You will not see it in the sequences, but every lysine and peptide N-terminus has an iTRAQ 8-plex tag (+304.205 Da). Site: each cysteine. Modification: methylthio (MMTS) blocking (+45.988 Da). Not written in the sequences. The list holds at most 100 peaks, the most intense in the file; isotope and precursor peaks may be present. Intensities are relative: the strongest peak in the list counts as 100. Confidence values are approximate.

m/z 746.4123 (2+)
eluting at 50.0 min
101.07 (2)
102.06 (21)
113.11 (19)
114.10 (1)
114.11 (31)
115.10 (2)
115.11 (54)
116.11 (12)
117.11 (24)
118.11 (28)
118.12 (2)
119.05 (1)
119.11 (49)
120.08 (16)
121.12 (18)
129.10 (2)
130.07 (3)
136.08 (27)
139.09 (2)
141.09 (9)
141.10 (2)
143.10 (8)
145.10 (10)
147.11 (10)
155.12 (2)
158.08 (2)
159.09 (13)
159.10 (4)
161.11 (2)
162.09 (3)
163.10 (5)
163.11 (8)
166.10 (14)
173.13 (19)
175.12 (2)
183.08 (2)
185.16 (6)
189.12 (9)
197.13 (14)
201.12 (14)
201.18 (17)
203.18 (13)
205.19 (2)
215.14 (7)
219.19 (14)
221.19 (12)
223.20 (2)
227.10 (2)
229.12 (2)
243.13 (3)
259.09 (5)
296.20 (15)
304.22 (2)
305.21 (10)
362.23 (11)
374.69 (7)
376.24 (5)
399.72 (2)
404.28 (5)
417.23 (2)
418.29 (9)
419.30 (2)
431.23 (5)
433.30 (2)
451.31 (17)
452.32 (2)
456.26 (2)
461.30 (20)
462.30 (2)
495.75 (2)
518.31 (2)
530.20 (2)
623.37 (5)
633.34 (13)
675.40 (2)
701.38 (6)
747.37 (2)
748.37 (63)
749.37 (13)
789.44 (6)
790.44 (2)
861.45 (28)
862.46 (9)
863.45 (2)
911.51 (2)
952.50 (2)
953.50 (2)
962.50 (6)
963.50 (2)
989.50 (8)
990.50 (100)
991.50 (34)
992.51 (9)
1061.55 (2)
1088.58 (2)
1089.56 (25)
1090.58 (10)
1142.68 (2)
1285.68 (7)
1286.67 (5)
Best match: GVGDDLEVLTVA
Posterior probability: 99%
Precursor error: -2.3 ppm
Backbone bonds with an ion: 9 of 11
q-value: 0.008
Protein match: ADP-ribose pyrophosphatase, mitochondrial (Nudt9, A0A0V1F0D3)
Protein's organism: Trichinella pseudospiralis
Specificity: one end was not made by the enzyme
Order taken from the database: L9-T10, V11-A12
Fragment matches:
* 189.12 = y2+
* 362.23 = b1+
* 461.30 = b2+
* 518.31 = b3+
* 633.34 = b4+
* 748.37 = b5+
* 861.45 = b6+
* 990.50 = b7+
* 1089.56 = b8+
* 1285.68 = b10-H2O+
* 433.30 = a2+
* 962.50 = a7+
* 102.06 = immonium E
* 305.21 = tag ion
* 113.11 = reporter ion
* 114.10 = reporter ion
* 114.11 = reporter ion
* 115.11 = reporter ion
* 116.11 = reporter ion
* 117.11 = reporter ion
* 118.11 = reporter ion
* 118.12 = reporter ion
* 119.11 = reporter ion
* 121.12 = reporter ion
* 462.30 = b2+ iso1
* 749.37 = b5+ iso1
* 862.46 = b6+ iso1
* 991.50 = b7+ iso1
* 992.51 = b7+ iso2
* 1286.67 = b10-H2O+ iso1

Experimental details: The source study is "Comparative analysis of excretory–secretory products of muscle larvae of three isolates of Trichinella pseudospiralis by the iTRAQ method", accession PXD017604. The specimen is from Trichinella pseudospiralis. Digestion enzyme: trypsin. Spectra were acquired on Q Exactive.